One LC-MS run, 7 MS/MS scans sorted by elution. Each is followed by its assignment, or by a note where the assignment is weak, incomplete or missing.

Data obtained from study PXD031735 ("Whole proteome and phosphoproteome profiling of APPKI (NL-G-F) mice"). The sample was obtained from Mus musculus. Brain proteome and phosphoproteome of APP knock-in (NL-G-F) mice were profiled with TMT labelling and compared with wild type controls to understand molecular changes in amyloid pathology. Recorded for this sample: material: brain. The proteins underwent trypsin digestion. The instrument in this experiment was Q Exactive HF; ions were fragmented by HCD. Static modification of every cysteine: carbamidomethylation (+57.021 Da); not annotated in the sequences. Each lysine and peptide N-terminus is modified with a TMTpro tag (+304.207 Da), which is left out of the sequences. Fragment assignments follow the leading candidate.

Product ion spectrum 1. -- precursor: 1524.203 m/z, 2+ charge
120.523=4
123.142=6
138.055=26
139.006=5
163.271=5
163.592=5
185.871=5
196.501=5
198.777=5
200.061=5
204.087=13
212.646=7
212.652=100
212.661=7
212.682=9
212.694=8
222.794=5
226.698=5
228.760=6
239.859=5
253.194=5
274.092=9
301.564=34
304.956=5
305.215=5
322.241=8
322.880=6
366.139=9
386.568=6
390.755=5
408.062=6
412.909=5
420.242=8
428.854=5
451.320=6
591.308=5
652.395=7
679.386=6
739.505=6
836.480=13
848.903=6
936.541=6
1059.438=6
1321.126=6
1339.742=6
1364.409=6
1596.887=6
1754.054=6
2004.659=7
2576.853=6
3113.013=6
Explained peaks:
305.22: cleaved tag
420.24: b1
451.32: y1
591.31: b4
652.40: y3
836.48: y5
First choice: DGGGENTDEAQPQPQSQS(+79.97)PSSNK selected as M+1
Certainty: low, 40%
Could also be: DGGGENT(+79.97)DEAQPQPQSQSPSSNK selected as M+1 - very low, 10%; DGGGENTDEAQPQPQS(+79.97)QSPSSNK selected as M+1 - very low, 10%; something unlisted - low, 40%
Positional isomers that this scan does not fully resolve.

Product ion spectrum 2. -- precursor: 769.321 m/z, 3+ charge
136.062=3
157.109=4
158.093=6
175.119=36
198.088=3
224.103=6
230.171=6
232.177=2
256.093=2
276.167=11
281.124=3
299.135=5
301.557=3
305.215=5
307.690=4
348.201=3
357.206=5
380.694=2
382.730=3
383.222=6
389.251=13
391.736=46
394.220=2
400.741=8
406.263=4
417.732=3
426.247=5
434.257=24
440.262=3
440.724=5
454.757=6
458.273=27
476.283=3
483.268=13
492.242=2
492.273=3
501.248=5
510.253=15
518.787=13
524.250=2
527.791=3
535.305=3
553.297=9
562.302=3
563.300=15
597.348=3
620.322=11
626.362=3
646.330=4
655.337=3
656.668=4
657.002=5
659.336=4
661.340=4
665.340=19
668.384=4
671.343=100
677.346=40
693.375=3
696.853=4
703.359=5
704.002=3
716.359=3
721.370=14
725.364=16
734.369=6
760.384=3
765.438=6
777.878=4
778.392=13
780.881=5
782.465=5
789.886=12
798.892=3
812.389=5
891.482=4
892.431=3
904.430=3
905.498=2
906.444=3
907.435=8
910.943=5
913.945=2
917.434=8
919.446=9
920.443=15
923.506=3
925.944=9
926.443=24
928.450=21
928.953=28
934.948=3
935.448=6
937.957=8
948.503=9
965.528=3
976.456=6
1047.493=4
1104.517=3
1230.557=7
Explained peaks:
157.11: y1-H2O
158.09: y1-NH3
175.12: y1
276.17: y2
305.22: cleaved tag
307.69: y5-H3PO4++
389.25: y3
391.74: y7-H3PO4++
406.26: a1
434.26: b1
440.72: y7++
458.27: y4-H3PO4
535.31: a2
563.30: b2
620.32: b3
693.38: a4
703.36: b4-H2O
721.37: b4
760.38: b5-H2O
778.39: b5
782.47: y7-H3PO4
907.44: b6
976.46: b7-H3PO4
1047.49: b8-H3PO4
1104.52: b9-H3PO4
First choice: EEGTGES(+79.97)AGGS(+79.97)PARS(+79.97)LTR
Certainty: high, 95%
Modifications: phosphorylation on S7, phosphorylation on S11 and phosphorylation on S15 | Calculated mass: 2304.9351 Da | Bonds covered: 10 of 17 | Species: Mus musculus

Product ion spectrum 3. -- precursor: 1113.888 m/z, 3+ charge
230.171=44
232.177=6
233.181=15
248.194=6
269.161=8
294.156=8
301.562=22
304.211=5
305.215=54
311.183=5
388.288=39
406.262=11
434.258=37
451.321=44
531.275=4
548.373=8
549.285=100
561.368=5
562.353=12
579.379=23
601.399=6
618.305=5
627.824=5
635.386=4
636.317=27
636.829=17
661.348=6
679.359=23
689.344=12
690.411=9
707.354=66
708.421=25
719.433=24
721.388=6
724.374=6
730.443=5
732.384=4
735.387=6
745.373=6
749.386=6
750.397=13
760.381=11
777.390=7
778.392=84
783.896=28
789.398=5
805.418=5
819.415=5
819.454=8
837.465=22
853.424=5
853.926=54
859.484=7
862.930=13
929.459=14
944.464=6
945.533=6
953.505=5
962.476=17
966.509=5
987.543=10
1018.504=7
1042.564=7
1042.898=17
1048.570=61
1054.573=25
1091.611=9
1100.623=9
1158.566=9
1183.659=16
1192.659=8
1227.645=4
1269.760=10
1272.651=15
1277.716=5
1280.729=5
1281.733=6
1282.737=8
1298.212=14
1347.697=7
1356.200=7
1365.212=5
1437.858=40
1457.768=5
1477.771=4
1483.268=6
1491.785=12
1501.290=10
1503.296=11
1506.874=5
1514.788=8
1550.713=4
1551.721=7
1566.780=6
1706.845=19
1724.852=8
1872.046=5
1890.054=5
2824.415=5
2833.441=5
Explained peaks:
305.22: cleaved tag
311.18: int. PGR
406.26: a1
434.26: b1
451.32: y1
531.28: b2-H2O
549.29: b2
561.37: y2-H2O
562.35: y2-NH3
579.38: y2
601.40: int. PAK
618.31: b3-H3PO4
635.39: y5++
689.34: b4-H3PO4
690.41: y3-H2O
708.42: y3
719.43: y7++
730.44: int. PAKE
760.38: b5-H3PO4
819.45: y4-H2O
837.47: y4
859.48: int. PAKEE
945.53: y12-H2O++
987.54: int. PAKEEQ
1100.62: y15-H2O++
1192.66: y17-H3PO4++
1269.76: y5
1437.86: y7
1506.87: y8-H2O
1890.05: y12-H2O
First choice: EN(+0.98)S(+79.97)AAPS(+79.97)PGRPQSASPAKEEQK
Certainty: high, 90%
Modifications: deamidation on N2, phosphorylation on S3 and phosphorylation on S7 | Calculated mass: 3338.6367 Da | Bonds covered: 8 of 21 | Species: Mus musculus

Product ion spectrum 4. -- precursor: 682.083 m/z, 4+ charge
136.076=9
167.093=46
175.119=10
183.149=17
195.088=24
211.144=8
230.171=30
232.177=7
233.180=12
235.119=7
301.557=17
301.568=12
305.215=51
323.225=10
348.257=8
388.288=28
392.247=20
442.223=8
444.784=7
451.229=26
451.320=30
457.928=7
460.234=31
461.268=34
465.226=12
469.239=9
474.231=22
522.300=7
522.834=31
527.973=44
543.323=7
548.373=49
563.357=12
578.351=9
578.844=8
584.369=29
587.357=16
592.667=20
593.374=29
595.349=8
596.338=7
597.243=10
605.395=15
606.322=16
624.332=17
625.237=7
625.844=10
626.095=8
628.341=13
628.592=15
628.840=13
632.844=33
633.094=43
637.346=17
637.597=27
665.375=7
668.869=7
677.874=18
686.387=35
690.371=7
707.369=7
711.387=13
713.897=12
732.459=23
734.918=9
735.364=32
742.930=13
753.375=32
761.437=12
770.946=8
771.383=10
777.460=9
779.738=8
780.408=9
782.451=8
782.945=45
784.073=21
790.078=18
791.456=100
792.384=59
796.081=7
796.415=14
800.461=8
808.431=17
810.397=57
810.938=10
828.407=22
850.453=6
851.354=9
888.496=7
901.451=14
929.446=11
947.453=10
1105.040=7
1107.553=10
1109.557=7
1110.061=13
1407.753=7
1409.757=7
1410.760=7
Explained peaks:
136.08: immonium Y
305.22: cleaved tag
392.25: b1
444.78: y5++
451.32: y1
461.27: b2-H3PO4
474.23: b6-H3PO4++
522.83: y6++
548.37: y2
578.35: y7-H2O++
578.84: y7-NH3++
587.36: y7++
606.32: y12+++
624.33: b3-H3PO4
686.39: y9-H3PO4++
732.46: y4
742.93: y10-H3PO4++
753.38: b4-H3PO4
791.46: y11-H3PO4++
810.40: b5-H3PO4
851.35: b4
888.50: y13-H3PO4++
947.45: b6-H3PO4
First choice: SS(+79.97)YEGHPLS(+79.97)EERRPSPK selected as M+1
Certainty: high, 85%
Could also be: SS(+79.97)YEGHPLSEERRPS(+79.97)PK selected as M+1 - very low, 10%
Positional isomers that this scan does not fully resolve.
Modifications: phosphorylation on S2 and phosphorylation on S9 | Calculated mass: 2723.2967 Da | Bonds covered: 9 of 16 | Species: Mus musculus

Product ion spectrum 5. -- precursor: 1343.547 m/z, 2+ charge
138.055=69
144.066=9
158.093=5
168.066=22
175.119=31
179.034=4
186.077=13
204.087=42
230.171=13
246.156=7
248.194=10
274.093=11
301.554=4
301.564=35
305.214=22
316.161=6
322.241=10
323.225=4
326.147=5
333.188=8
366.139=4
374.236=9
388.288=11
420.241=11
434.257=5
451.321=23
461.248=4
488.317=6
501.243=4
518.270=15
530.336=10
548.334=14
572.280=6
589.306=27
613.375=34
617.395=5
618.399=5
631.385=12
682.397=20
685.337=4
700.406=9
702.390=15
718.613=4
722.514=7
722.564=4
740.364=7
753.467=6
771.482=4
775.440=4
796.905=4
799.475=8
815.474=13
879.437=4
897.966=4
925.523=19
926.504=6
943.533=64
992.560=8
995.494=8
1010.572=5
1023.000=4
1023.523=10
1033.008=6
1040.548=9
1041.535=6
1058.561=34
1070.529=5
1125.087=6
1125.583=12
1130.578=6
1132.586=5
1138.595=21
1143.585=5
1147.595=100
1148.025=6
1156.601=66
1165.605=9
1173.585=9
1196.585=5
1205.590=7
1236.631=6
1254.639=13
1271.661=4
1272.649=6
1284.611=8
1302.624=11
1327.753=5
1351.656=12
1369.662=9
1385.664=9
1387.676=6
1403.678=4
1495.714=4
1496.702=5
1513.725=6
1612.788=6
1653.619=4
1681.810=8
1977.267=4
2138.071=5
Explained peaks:
158.09: y1-NH3
175.12: y1
246.16: y2
305.21: cleaved tag
316.16: y3-NH3
333.19: y3
461.25: y4
501.24: y5-NH3
518.27: y5
530.34: b2-H3PO4
572.28: y6-NH3
589.31: y6
702.39: y7
815.47: y8
925.52: y9-H2O
926.50: y9-NH3
943.53: y9
1040.55: y10-H2O
1041.54: y10-NH3
1058.56: y10
1173.59: y11
1284.61: y12-H2O
1302.62: y12
1385.66: y13-H3PO4
1513.73: y14-H3PO4
1612.79: y15-H3PO4
First choice: S(+79.97)RT(+79.97)S(+79.97)VQT(+79.97)EDDQLIAGQSAR
Certainty: high, 95%
Modifications: phosphorylation on S1, phosphorylation on T3, phosphorylation on S4 and phosphorylation on T7 | Calculated mass: 2685.0811 Da | Bonds covered: 12 of 18

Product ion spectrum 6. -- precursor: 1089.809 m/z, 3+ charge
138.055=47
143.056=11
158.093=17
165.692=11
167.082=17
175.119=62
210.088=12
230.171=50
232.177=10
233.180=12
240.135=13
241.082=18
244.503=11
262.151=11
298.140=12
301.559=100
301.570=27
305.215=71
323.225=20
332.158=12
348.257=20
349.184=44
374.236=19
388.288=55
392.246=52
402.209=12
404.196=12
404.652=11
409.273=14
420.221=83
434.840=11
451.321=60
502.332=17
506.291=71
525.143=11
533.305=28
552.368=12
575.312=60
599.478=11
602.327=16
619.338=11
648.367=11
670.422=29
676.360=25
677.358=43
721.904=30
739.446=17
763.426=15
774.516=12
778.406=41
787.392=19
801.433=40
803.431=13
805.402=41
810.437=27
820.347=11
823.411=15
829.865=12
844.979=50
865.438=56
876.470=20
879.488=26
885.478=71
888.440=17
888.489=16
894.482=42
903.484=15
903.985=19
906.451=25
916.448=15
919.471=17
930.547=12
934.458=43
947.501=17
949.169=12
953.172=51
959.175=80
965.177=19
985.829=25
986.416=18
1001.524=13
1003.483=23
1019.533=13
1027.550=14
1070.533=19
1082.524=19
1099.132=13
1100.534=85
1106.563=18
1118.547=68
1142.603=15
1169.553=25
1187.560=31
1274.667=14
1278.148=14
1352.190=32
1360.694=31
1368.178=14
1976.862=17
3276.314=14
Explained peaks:
158.09: y1-NH3
175.12: y1
262.15: y2
305.22: cleaved tag
332.16: y3-NH3
349.18: y3
392.25: b1
402.21: y4-H2O
420.22: y4
506.29: b2
533.31: y5
575.31: b3-H2O
602.33: y6-H2O
676.36: b4-H2O
677.36: y7
778.41: y8
805.40: b5-H2O
823.41: b5
865.44: y9
906.45: b6-H3PO4
934.46: y10-H3PO4
986.42: b6-H2O
1019.53: b7-H3PO4
1118.55: y12-H3PO4
First choice: SNSTET(+79.97)LS(+79.97)PAKS(+79.97)PSS(+79.97)STGSIASSR
Certainty: low, 45%
Could also be: SNSTET(+79.97)LSPAKS(+79.97)PS(+79.97)S(+79.97)STGSIASSR - very low, 20%; SNS(+79.97)TETLS(+79.97)PAKS(+79.97)PS(+79.97)SSTGSIASSR - very low, 15%; SNSTET(+79.97)LS(+79.97)PAKS(+79.97)PS(+79.97)SSTGSIASSR - very low, 5%; something unlisted - very low, 15%
Positional isomers that this scan does not fully resolve.
Species: Mus musculus

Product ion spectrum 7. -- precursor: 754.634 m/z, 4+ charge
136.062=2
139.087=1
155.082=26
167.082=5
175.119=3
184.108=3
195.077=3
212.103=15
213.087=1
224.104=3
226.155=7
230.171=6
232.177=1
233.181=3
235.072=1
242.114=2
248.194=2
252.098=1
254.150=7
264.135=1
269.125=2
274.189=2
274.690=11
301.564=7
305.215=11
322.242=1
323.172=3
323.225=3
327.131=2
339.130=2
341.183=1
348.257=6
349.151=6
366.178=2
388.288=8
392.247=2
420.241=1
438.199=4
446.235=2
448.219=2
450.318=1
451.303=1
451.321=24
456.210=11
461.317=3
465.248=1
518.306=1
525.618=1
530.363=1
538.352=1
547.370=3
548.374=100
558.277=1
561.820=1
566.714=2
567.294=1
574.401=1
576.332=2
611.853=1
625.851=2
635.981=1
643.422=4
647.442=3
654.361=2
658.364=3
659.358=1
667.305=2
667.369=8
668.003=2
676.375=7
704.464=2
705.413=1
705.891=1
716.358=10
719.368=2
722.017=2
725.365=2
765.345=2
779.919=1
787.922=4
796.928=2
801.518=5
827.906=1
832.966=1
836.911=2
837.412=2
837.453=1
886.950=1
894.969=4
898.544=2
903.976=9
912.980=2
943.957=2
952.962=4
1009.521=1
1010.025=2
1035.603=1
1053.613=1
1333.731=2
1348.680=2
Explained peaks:
224.10: int. PGS-H2O
242.11: int. PGS
254.15: int. PGV
269.13: int. NPG
274.69: y2++
305.22: cleaved tag
327.13: int. DPN
341.18: int. PGSV
366.18: int. PNPG
451.32: y1
456.21: int. PGSVD
461.32: b1
465.25: int. PNPGV
530.36: y2-H2O
548.37: y2
567.29: b7-H3PO4++
574.40: b2
643.42: b3-H3PO4
647.44: y3
704.46: y4
725.37: b10-H3PO4++
765.35: b10-H2O++
801.52: y5
952.96: b15-H3PO4++
1348.68: b9-H3PO4
First choice: RLS(+79.97)SVS(+79.97)HSQTPGSVDPNPGVPK selected as M+1
Certainty: very low, 15%
Could also be: RLSSVSHS(+79.97)QT(+79.97)PGSVDPNPGVPK selected as M+1 - very low, 15%; RLSS(+79.97)VS(+79.97)HSQTPGSVDPNPGVPK selected as M+1 - very low, 10%; RLS(+79.97)S(+79.97)VSHSQTPGSVDPNPGVPK selected as M+1 - very low, 10%; something unlisted - low, 50%
Positional isomers that this scan does not fully resolve.